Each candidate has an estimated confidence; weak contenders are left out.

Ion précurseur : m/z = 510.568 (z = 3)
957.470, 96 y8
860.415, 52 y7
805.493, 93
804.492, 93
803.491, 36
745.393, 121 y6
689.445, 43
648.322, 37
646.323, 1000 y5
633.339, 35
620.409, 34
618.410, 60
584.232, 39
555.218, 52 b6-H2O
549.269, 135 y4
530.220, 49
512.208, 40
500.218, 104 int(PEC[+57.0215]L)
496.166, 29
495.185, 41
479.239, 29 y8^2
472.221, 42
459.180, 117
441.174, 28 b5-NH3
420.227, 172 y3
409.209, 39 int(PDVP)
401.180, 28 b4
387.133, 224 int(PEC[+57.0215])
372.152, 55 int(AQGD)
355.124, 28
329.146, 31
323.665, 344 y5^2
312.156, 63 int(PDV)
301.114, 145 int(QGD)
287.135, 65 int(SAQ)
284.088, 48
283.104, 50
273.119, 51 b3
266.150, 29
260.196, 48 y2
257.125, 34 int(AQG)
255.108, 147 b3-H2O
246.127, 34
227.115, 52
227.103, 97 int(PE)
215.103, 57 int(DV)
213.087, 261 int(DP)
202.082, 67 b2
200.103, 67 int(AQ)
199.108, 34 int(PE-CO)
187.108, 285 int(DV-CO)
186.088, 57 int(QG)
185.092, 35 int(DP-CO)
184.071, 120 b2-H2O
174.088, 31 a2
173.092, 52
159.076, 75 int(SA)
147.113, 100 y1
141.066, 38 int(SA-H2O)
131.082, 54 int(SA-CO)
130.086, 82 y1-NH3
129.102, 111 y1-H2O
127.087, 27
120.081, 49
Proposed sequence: [+43.0058]-ASAQGDPDVPEC[+57.0215]LK
Match probability: 85%
Calculated mass: 1528.6828 Da
Explained intensity: 79%
Bonds covered: 11 of 13
Order not fixed by the main ion series: A1-S2, G5-D6

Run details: The peptides result from digestion with trypsin. Precursors were fragmented using HCD; instrument: Orbitrap Exploris 480.